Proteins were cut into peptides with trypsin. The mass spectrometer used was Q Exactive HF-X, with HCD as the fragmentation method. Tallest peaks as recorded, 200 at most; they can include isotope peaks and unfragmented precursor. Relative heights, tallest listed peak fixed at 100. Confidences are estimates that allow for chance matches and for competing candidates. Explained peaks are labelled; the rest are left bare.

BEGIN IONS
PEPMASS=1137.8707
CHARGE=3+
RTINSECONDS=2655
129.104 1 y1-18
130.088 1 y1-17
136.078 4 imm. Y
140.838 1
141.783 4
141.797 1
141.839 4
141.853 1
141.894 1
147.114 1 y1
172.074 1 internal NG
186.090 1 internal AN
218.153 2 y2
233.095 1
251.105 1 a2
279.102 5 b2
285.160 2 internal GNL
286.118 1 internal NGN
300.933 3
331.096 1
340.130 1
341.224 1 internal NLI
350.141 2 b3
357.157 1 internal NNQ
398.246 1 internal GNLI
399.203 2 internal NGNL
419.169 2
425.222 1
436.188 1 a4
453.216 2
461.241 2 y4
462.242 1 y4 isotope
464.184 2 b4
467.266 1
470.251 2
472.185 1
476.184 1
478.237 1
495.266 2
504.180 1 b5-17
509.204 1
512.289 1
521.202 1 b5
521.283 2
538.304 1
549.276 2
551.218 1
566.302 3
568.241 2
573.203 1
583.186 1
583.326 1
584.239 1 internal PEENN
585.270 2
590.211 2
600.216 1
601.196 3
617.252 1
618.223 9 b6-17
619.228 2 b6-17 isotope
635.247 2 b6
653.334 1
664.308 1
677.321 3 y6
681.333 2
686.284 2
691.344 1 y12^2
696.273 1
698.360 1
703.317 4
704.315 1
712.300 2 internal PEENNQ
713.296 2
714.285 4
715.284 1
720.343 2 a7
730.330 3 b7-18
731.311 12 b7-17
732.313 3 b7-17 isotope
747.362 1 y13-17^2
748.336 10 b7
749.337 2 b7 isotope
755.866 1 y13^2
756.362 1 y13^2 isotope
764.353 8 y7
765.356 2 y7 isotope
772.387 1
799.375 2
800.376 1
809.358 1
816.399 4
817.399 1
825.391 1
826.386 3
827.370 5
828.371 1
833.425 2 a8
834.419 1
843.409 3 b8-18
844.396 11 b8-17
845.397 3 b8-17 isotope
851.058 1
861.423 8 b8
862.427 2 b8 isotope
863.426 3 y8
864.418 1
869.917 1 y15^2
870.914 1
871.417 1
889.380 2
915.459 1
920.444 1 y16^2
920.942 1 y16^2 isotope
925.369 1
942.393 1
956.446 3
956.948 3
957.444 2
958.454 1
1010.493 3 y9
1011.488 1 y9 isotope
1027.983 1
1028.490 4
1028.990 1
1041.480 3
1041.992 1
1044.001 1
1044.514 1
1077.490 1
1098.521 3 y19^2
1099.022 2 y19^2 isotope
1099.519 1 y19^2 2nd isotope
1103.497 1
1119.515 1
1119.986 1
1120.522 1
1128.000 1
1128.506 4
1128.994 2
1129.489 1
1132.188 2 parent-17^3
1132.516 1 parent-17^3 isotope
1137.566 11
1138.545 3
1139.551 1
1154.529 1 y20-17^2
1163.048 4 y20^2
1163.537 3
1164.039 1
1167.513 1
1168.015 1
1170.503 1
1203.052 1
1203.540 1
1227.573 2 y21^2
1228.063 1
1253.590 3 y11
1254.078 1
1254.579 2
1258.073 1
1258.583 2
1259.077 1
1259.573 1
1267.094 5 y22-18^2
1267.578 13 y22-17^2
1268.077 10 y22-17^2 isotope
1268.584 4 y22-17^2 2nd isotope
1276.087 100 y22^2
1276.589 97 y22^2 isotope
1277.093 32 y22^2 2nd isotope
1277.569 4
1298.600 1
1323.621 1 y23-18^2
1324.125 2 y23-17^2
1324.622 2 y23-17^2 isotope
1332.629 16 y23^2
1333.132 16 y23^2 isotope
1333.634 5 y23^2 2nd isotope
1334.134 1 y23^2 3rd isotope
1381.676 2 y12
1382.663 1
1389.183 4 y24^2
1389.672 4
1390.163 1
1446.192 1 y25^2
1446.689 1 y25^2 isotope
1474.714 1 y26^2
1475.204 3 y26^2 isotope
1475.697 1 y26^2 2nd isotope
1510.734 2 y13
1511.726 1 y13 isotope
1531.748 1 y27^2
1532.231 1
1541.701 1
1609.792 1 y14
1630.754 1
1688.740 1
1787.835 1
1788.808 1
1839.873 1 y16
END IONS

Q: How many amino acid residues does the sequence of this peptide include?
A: 30 residues in total.

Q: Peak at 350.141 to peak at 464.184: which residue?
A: For a gap of 114.043, the match is asparagine (N), with residue mass 114.043.

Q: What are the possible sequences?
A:
- YDANGNLIPEENNQTEVEKNEFVSSENEAK | 99%

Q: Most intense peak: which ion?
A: m/z 1276.087 is y22^2: the last 22 residues (PEENNQTEVEKNEFVSSENEAK), charge 2+.

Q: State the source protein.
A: Serine protease (CKN69_02795, A0A2R8A4C0, Carnobacterium divergens), residues 3 to 32; number of other genes with the same peptide: 1.

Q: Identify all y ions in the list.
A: y1, y2, y4, y6, y7, y8, y9, y11, y12, y13, y14, y15, y16, y19, y20, y21, y22, y23, y24, y25, y26 and y27.